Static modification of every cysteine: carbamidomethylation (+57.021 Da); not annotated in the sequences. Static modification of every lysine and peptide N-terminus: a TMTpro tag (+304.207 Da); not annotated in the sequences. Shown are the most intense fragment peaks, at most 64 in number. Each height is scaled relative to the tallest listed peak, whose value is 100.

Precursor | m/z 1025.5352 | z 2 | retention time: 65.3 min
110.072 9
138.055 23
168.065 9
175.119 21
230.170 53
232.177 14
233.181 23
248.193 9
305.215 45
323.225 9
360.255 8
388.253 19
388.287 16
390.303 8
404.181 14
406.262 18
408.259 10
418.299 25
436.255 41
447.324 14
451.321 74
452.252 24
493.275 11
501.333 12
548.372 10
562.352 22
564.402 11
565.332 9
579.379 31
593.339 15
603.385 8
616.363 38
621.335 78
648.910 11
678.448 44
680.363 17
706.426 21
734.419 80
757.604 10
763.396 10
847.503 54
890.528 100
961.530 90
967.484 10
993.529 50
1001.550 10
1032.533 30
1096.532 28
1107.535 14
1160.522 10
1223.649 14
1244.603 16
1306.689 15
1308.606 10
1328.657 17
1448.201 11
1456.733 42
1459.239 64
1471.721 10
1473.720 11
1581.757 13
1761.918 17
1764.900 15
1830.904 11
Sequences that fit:
#1 M[+15.9949]IDM[+15.9949]GFEPDVQK, probable, 90%
Modifications: oxidation on M1 and oxidation on M4; Chemical formula: C77[13C]14H146N16[15N]4O28S2; Calculated monoisotopic mass: 2049.0408 Da; Cleavages seen: 8 of 11; From protein: Probable ATP-dependent RNA helicase DDX23 (DDX23, Q9BUQ8); Location: 554-565; Observed mass: 2049.056 Da; Residues whose order the peaks leave open: G5-E7, P8-D9
Assignments: y1 (451.32), y2 (579.38), y3 (678.45), y5 (890.53), y8 (1223.65), b1 (452.25), b2 (565.33), b3 (680.36), b7 (1160.52), y2-NH3 (562.35), y6-H2O (1001.55), b2-CH4SO (501.33), b3-CH4SO (616.36), b4-CH4SO (763.40), b6-CH4SO (967.48), b7-CH4SO (1096.53), b9-CH4SO (1308.61), precursor-CH4SO++ (993.53), whole tag (305.22)

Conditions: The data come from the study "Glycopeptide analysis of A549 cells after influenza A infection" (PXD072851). Recorded for this sample: organism: Homo sapiens; influenza A virus; strain: A549; material: cells; fraction: F14. Enzyme used for proteolysis: trypsin. Fragmentation method: HCD.